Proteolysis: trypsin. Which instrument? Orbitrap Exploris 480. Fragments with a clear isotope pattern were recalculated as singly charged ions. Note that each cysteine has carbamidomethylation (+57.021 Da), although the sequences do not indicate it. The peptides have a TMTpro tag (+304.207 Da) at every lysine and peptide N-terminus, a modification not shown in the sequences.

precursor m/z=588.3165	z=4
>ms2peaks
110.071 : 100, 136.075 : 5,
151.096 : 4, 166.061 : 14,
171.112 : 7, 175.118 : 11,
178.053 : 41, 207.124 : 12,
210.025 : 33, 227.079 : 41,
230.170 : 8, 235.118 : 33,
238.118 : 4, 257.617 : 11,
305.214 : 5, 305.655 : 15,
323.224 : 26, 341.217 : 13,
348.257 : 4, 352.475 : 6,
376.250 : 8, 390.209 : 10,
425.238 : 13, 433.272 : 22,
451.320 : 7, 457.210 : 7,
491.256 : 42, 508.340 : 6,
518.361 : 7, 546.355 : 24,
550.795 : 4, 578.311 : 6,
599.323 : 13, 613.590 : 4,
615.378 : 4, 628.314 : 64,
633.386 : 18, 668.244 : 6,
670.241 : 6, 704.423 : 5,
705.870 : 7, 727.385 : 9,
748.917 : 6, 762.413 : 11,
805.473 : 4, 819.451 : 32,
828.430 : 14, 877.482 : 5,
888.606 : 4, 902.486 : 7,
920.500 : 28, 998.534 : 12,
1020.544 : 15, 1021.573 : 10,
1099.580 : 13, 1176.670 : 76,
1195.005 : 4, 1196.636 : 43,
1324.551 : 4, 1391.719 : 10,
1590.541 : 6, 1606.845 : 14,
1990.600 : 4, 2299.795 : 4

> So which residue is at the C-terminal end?
Arginine, i.e. R.

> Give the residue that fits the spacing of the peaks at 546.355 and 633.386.
Taking the difference yields 87.031, in agreement with serine (S), residue mass 87.032.

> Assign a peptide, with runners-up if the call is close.
AGLSADTPHPTGITVHTQSR
Chance of being right: 99%

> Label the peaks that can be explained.
y1: 175.118
y3: 390.209
y4: 491.256
y5: 628.314
y6: 727.385
y7: 828.430
y9: 998.534
y10: 1099.580
y11: 1196.636
b1: 376.250
b2: 433.272
b3: 546.355
b4: 633.386
b5: 704.423
b6: 819.451
b7: 920.500
y5-H2O(2+): 305.655
b4-H2O: 615.378
b7-H2O: 902.486
b12-H2O: 1391.719
a1: 348.257
a3: 518.361
int GL: 171.112
int PH-CO: 207.124
int PH: 235.118
immonium H: 110.071
whole tag: 305.214